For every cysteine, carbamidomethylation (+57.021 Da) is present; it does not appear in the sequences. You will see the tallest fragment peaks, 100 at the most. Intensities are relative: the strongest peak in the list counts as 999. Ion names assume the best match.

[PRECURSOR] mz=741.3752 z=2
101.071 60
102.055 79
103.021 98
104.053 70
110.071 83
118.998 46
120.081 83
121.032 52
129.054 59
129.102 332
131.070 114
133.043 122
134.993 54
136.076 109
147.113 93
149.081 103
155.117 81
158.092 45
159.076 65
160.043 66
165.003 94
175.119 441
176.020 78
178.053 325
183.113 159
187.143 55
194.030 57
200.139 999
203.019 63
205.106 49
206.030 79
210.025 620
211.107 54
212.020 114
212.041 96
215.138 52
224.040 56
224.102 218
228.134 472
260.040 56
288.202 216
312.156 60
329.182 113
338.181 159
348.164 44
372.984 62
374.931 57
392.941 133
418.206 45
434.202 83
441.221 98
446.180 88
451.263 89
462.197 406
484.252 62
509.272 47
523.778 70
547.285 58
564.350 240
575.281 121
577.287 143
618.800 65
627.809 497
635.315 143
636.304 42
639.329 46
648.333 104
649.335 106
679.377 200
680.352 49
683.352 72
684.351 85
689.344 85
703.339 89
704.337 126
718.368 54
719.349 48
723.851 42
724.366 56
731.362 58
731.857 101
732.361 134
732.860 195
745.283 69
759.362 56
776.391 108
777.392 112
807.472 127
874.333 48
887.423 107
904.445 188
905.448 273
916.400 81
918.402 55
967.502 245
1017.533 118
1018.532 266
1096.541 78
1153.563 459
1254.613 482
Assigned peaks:
- 175.119: y1 +R
- 338.181: y2 +Y
- 451.263: y3 +I
- 564.350: y4 +L
- 679.377: y5 +D
- 807.472: y6 +K
- 967.502: y7 +C
- 484.252: y7 2+
- 1096.541: y8 +E
- 1153.563: y9 +G
- 577.287: y9 2+
- 1254.613: y10 +T
- 627.809: y10 2+
- 684.351: y11 2+ +L
- 228.134: b2 +NL
- 329.182: b3 +T
- 918.402: b8
- 158.092: y1-NH3
- 618.800: y10-H2O 2+
- 211.107: b2-NH3
- 312.156: b3-NH3
- 200.139: a2
- 732.361: precursor-H2O 2+
- 732.860: precursor-NH3 2+
- 159.076: internal-TG
- 187.143: internal-LT-CO
- 215.138: internal-LT
- 102.055: imm E
- 133.043: imm C(cam)
- 136.076: imm Y
What it could be:
1) NLTGECKDLIYR (99%)
PTMs: only the fixed ones; Formula: C63H104N18O21S; Precursor mass error: +1.0 ppm; Bonds covered: 11 of 11; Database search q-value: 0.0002; Protein's organism: Mus musculus; Observed mass: 1480.736 Da

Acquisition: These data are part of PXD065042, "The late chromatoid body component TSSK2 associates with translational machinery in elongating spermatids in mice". Sample origin: Mus musculus. Sample conditions: strain: C57BL/6; material: testis lysate; treatment: anti-TSSK2 immunoprecipitation; extract: co-immunoprecipitation on Protein G beads. Proteolysis was carried out with trypsin. Measured on Q Exactive HF (HCD).